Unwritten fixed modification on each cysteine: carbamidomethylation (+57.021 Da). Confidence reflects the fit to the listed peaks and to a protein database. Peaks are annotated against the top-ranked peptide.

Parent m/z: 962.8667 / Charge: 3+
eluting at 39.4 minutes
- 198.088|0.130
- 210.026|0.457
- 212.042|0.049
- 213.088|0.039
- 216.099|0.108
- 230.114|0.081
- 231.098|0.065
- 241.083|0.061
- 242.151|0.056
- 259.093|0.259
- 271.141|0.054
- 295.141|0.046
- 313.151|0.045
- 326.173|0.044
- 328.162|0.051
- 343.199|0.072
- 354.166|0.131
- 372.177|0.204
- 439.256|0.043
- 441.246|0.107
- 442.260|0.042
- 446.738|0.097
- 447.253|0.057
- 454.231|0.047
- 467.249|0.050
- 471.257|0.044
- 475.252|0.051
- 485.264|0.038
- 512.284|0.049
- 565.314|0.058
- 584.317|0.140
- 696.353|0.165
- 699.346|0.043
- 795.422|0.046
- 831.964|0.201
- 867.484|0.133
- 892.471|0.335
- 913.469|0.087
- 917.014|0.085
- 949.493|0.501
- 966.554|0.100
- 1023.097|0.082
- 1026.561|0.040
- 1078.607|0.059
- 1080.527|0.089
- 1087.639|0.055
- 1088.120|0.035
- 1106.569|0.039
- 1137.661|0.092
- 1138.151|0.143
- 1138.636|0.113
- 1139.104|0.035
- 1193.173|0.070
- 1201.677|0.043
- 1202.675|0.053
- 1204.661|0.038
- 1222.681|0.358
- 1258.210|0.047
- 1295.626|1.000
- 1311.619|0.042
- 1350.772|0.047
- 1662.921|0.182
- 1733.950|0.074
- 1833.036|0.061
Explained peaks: 447.25 = y4; 584.32 = y5; 699.35 = y6; 913.47 = y8; 1026.56 = y9; 1222.68 = y11; 1350.77 = y12; 1662.92 = y15; 831.96 = y15²⁺; 1733.95 = y16; 867.48 = y16²⁺; 1833.04 = y17; 917.01 = y17²⁺; 966.55 = y18²⁺; 1023.10 = y19²⁺; 1137.66 = y21²⁺; 1201.68 = y22²⁺; 1258.21 = y23²⁺; 259.09 = b2; 372.18 = b3; 485.26 = b4; 1204.66 = y11-H2O; 1078.61 = y20-NH3²⁺; 1193.17 = y22-NH3²⁺; 241.08 = b2-H2O; 354.17 = b3-H2O; 467.25 = b4-H2O; 696.35 = b6-H2O; 231.10 = a2; 198.09 = SQ-H2O internal; 216.10 = SQ internal; 230.11 = QT internal; 242.15 = LQ internal; 295.14 = PSQ-H2O internal; 313.15 = PSQ internal; 343.20 = LQT internal; 441.25 = PSQK internal; 471.26 = LQTQ internal
Peptide call: EELLQTQLVVAPSQKPVITIDHQATK (99%)
Theoretical neutral mass: 2885.5862 Da; Matched intensity: 51%; Bond coverage: 16 of 25; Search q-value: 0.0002; Source protein: Coilin (COIL, Q8RWK8); Residues: 280-305; Species: Arabidopsis thaliana; Observed mass: 2885.578 Da; Residues whose order the peaks leave open: T6-Q7, P12-Q14, P16-V17, T19-I20, Q23-K26

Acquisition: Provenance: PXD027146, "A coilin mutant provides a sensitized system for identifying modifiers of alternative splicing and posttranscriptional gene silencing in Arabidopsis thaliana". The biological source of the sample is Arabidopsis thaliana. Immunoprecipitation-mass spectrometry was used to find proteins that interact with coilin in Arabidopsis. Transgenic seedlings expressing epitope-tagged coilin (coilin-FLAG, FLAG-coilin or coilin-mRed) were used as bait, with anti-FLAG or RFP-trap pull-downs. Conditions of this sample: strain: Col-0; material: seedlings; time: 2 weeks old. The proteins underwent trypsin digestion. The spectra come from Q Exactive, and fragmentation was by HCD.